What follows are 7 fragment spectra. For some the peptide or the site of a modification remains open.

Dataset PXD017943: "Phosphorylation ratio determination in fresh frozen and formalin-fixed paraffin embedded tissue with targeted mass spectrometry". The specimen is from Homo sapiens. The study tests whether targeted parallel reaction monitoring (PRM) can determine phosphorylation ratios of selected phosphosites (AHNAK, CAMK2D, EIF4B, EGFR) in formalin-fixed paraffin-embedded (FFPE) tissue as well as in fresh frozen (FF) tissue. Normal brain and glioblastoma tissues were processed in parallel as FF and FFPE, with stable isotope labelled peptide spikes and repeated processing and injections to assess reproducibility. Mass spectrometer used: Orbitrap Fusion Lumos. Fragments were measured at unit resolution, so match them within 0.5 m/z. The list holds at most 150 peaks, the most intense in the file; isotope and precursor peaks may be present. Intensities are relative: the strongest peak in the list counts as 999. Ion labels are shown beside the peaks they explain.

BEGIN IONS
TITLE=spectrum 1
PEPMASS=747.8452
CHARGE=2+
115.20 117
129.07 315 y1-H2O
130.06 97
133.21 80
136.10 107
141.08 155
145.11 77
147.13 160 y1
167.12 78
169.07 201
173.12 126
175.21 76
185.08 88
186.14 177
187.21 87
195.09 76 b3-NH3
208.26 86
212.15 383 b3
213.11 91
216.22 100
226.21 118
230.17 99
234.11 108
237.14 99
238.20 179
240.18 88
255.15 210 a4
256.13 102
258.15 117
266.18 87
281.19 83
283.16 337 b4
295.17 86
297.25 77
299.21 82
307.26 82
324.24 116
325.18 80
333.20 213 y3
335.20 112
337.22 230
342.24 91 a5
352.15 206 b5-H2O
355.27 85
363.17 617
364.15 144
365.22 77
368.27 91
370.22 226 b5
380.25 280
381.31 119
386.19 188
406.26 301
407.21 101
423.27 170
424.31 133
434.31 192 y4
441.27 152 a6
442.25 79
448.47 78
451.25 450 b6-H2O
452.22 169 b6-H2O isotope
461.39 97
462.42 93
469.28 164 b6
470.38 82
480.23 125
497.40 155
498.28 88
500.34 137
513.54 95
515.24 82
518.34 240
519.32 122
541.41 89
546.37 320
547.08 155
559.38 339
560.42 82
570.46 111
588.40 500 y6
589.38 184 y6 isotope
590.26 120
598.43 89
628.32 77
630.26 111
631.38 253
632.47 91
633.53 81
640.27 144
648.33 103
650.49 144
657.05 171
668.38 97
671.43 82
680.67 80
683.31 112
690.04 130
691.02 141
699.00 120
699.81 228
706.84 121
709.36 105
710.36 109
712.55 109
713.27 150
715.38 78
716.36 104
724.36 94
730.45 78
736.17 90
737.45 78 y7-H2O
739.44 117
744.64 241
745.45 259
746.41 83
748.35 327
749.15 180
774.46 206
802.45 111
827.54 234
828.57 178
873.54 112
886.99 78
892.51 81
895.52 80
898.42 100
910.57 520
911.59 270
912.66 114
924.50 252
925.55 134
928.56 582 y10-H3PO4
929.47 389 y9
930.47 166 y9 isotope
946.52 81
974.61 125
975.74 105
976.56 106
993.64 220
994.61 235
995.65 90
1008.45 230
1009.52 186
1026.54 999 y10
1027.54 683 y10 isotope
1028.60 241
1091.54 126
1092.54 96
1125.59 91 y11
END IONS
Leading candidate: GGPASVPSSS(+79.97)PGTSVK
Confidence: 85%
Not ruled out: GGPASVPSS(+79.97)SPGTSVK 10%
Bonds covered: 9 of 15; Species: Homo sapiens

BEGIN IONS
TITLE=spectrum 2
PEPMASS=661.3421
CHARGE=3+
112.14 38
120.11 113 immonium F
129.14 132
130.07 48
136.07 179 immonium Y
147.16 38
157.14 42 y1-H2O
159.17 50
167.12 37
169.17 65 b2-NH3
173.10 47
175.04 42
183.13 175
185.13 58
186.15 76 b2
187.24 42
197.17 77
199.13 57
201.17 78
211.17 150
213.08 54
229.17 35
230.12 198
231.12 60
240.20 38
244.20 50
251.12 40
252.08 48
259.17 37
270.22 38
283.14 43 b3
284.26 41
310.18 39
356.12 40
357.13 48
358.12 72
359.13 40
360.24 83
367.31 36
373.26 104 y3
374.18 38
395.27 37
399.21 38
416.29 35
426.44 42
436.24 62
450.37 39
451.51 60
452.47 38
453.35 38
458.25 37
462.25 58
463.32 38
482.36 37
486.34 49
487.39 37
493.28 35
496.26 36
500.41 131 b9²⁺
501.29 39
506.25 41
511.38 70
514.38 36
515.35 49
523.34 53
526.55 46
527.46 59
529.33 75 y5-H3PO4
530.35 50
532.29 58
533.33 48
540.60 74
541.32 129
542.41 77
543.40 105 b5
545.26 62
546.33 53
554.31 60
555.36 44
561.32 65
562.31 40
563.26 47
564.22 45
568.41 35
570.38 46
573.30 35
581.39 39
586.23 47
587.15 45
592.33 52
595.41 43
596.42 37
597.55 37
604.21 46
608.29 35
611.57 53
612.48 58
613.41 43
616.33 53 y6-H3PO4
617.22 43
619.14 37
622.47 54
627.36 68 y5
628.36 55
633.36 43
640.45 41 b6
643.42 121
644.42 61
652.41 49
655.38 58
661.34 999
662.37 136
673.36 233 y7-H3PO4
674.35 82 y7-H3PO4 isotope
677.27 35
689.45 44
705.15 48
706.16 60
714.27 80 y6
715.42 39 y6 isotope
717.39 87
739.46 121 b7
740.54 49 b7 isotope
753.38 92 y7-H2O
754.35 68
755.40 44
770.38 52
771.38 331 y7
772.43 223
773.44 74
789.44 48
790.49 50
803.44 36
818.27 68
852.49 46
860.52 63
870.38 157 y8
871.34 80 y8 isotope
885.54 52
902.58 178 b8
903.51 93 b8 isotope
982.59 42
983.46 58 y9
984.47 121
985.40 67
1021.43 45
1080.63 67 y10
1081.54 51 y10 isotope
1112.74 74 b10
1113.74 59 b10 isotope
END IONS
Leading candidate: GKPIFPVYPLVGSSS(+79.97)PTR
Confidence: 70%
Not ruled out: GKPIFPVYPLVGSS(+79.97)SPTR 20%; GKPIFPVYPLVGSSSPT(+79.97)R 5%
Species: Homo sapiens

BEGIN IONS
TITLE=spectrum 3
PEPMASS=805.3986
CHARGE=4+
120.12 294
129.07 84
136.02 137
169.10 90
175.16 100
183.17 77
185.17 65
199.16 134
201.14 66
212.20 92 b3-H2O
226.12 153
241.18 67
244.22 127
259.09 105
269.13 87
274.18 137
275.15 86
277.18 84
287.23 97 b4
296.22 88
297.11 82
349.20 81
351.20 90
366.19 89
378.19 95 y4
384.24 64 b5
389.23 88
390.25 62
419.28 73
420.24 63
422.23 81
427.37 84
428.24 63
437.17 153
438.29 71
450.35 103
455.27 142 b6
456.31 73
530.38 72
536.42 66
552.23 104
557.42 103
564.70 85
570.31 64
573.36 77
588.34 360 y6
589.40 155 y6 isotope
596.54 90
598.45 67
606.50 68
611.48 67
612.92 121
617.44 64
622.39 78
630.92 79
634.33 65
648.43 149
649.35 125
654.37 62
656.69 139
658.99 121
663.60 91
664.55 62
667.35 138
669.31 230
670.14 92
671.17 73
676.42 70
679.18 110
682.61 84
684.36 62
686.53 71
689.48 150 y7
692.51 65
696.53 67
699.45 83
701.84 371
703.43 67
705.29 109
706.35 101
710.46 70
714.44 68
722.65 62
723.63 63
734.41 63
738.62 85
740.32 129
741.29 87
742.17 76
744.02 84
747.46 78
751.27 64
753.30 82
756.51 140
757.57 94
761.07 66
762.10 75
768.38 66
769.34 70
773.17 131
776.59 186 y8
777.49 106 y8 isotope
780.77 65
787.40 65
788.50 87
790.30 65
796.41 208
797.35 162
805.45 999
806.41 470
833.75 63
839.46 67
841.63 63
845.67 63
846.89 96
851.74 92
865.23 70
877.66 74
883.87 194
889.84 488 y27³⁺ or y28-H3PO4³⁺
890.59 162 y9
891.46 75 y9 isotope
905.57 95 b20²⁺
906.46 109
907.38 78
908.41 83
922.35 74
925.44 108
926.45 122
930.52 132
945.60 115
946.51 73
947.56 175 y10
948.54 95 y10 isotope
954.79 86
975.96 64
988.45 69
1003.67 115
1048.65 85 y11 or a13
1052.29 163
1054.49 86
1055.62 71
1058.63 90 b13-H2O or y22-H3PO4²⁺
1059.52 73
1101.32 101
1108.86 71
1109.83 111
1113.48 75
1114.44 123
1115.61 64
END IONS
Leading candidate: ASAGPAPGPVVTAEGLHPSLPS(+79.97)PTGNSTPLGSSK
Confidence: 90%
Bonds covered: 10 of 33; Species: Homo sapiens

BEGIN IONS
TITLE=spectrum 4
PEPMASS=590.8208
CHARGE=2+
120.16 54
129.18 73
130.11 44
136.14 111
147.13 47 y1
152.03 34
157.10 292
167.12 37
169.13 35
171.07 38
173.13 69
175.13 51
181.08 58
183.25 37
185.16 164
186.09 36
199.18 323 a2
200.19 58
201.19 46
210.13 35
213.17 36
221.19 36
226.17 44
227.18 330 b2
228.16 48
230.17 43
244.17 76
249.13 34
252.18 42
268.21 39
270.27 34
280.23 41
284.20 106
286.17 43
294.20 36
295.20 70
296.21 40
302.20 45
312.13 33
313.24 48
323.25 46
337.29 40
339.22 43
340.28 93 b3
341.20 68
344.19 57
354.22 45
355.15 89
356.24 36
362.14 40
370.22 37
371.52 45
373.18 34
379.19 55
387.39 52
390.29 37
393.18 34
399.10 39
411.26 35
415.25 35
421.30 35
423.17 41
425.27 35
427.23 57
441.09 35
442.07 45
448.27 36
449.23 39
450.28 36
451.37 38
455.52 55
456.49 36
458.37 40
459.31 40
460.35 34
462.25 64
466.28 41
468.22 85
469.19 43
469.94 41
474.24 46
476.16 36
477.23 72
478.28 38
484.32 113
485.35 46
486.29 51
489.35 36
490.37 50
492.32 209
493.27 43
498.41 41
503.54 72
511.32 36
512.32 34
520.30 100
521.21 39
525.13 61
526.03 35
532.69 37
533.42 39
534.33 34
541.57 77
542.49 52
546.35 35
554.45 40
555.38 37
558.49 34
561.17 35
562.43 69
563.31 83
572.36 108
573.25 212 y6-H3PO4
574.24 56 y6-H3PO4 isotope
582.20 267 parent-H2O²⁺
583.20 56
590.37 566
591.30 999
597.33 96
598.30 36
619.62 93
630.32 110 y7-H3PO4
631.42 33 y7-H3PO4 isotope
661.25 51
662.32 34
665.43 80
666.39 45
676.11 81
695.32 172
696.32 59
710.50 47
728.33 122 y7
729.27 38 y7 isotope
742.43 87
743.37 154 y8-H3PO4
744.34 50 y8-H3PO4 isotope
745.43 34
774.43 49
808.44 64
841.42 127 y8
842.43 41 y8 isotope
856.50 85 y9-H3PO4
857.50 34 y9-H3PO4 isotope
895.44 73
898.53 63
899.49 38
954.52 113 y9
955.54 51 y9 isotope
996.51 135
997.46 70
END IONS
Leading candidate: ILIIGNSS(+79.97)VGK
Confidence: 70%
Not ruled out: LLIIGNSS(+79.97)VGK 10%; LLLIGNSS(+79.97)VGK 10%; LLIIGNS(+79.97)SVGK 5%

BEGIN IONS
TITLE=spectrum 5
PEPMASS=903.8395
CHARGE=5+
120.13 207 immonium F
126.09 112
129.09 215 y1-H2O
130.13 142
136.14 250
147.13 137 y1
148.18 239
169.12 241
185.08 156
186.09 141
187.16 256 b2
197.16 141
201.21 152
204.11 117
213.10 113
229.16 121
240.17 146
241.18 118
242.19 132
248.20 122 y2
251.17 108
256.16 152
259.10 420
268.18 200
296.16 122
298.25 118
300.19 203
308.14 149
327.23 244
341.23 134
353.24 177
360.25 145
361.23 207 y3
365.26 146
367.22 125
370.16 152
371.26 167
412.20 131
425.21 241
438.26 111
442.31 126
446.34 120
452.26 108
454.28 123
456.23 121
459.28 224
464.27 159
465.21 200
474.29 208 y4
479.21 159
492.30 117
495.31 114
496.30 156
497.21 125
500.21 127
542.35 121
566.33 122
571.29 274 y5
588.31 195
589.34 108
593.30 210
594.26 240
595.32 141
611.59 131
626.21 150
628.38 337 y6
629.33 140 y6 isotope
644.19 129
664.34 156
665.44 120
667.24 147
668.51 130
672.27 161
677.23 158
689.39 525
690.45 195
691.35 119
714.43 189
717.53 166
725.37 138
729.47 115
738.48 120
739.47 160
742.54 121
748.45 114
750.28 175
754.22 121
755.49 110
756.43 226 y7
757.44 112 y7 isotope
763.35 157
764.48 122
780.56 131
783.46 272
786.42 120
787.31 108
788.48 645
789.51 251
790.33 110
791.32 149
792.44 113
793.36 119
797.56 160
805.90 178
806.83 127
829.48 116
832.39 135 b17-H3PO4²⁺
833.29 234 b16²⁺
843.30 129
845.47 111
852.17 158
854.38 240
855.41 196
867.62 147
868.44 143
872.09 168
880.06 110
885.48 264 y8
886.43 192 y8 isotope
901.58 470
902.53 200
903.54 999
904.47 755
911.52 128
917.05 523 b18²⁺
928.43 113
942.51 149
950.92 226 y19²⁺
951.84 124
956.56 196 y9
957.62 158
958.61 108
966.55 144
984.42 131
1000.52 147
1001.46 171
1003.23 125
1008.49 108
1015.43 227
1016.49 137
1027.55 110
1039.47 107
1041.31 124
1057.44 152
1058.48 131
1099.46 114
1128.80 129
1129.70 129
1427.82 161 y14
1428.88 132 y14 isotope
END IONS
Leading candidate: GEDS(+79.97)AEETEAKPAVVAPAPVVEAVSTPSAAFPSDATAEQGPILTK
Confidence: 70%
Not ruled out: GEDSAEET(+79.97)EAKPAVVAPAPVVEAVSTPSAAFPSDATAEQGPILTK 15%; GEDSAEETEAKPAVVAPAPVVEAVST(+79.97)PSAAFPSDATAEQGPILTK 5%
Species: Homo sapiens

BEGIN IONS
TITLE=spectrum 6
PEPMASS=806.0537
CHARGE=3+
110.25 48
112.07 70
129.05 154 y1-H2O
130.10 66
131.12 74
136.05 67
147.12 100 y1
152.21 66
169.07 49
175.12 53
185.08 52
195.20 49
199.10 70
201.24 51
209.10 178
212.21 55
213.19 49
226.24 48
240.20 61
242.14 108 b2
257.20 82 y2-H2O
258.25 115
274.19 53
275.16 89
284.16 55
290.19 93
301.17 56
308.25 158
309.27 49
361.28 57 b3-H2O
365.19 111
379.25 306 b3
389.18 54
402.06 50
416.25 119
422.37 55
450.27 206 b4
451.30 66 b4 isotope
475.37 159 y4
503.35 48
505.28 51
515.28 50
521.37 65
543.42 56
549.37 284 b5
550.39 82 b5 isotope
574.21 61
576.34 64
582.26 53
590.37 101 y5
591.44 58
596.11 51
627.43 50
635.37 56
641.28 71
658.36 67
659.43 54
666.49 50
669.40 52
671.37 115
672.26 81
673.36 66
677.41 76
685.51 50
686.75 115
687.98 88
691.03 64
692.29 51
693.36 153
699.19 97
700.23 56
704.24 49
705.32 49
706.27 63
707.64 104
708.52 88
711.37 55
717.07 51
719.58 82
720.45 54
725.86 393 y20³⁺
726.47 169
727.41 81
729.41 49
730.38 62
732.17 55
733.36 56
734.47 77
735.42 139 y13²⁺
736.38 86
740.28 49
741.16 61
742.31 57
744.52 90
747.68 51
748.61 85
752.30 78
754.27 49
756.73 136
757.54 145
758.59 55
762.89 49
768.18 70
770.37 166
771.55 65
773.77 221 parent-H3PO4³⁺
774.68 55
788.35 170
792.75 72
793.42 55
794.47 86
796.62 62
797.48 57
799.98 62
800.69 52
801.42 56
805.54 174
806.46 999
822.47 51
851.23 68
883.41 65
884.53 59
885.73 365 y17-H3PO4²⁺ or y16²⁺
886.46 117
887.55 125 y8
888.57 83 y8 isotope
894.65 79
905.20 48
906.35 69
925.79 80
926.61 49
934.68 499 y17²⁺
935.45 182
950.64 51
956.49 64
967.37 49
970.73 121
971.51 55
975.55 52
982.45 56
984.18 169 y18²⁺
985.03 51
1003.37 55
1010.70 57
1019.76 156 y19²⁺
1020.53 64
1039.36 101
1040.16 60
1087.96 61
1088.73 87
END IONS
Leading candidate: LQHAVPADDGTTRS(+79.97)PSIDSIQK
Confidence: 75%
Not ruled out: LQHAVPADDGTTRSPS(+79.97)IDSIQK 10%; LQHAVPADDGTT(+79.97)RSPSIDSIQK 5%; LQHAVPADDGT(+79.97)TRSPSIDSIQK 5%
Species: Homo sapiens

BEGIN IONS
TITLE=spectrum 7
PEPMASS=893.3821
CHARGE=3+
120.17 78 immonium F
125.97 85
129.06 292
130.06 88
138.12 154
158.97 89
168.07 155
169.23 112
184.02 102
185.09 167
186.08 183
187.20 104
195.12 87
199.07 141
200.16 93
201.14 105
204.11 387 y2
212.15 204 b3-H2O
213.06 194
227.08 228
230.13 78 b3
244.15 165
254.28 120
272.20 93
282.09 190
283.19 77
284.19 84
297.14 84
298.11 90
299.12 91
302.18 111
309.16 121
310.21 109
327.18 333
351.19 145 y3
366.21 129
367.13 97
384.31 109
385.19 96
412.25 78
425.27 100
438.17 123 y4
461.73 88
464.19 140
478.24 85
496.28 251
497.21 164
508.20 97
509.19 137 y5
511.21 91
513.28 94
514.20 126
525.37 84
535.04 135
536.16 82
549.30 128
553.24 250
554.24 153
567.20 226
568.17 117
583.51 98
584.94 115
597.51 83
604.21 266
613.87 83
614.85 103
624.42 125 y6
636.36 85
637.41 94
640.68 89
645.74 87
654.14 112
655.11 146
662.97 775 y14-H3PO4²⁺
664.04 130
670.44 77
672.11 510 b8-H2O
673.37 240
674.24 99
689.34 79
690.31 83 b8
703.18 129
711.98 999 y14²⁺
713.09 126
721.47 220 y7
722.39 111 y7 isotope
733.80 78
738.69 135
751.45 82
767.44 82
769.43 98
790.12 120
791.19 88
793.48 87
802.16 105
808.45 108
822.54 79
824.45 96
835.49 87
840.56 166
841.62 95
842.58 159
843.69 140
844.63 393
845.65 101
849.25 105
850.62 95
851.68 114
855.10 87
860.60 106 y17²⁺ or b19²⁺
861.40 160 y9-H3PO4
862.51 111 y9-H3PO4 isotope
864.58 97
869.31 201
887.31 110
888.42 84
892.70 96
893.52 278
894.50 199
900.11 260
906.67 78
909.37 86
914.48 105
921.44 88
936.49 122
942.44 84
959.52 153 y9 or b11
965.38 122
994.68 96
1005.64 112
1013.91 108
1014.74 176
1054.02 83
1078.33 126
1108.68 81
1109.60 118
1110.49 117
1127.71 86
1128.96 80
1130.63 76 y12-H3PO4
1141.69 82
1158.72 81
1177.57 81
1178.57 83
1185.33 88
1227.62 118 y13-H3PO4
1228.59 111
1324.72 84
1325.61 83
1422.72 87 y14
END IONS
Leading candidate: SAASNTGTPDGPEAPPGPDAS(+79.97)PDASFGK
Confidence: 85%
Bonds covered: 9 of 27; Species: Homo sapiens